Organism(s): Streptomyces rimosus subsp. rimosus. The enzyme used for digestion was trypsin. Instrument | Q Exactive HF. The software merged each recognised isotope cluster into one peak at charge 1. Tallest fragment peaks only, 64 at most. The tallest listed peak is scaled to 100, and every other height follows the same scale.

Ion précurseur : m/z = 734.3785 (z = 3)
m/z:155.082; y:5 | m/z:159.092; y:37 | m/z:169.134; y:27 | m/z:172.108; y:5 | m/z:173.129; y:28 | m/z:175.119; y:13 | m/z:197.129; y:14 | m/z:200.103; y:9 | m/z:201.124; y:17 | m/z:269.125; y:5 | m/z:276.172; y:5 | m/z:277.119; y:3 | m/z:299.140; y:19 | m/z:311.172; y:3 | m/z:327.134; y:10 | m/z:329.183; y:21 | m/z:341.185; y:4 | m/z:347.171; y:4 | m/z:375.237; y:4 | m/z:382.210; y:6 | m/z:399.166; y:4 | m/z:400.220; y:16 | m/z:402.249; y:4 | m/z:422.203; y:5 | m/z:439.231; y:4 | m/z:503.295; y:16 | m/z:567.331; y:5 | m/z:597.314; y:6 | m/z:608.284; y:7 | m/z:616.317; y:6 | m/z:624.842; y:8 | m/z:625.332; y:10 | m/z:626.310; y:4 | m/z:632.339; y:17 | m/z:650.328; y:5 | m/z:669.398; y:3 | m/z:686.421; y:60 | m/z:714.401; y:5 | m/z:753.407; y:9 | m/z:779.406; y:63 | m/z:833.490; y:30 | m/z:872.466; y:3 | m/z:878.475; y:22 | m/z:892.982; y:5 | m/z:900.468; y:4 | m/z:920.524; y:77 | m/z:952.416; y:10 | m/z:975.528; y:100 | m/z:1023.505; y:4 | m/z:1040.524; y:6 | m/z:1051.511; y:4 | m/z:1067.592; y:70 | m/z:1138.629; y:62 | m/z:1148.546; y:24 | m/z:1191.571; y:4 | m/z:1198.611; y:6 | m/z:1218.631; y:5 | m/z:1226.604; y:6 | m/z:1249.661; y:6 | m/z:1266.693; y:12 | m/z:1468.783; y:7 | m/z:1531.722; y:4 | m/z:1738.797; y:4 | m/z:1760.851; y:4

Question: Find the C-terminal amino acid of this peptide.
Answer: Arginine (R)

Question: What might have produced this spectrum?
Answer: YYFKPGNLGWPVFETAVGR
Confidence: 0.99
Competing matches: none

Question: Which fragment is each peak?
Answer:
immonium W: 159.09
y1: 175.12
int. PGN: 269.13
a2: 299.14
b2: 327.13
int. TAVG: 329.18
int. PGNL: 382.21
y4: 402.25
int. PGNLG: 439.23
y5: 503.30
y6: 632.34
y7: 779.41
y8: 878.48
y9: 975.53
b9-NH3: 1023.51
b9: 1040.52
a10: 1198.61
y11: 1218.63
b10: 1226.60

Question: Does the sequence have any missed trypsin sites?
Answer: None.

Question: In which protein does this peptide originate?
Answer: N-carbamoyl-D-amino acid hydrolase (SRIMR7_07420, A0ABY3YWE5), residues 135 to 153.

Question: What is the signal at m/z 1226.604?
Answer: What appears at m/z 1226.604 is b10, namely the first 10 residues (YYFKPGNLGW), charge 1+.

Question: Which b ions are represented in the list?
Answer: b2, b9 and b10.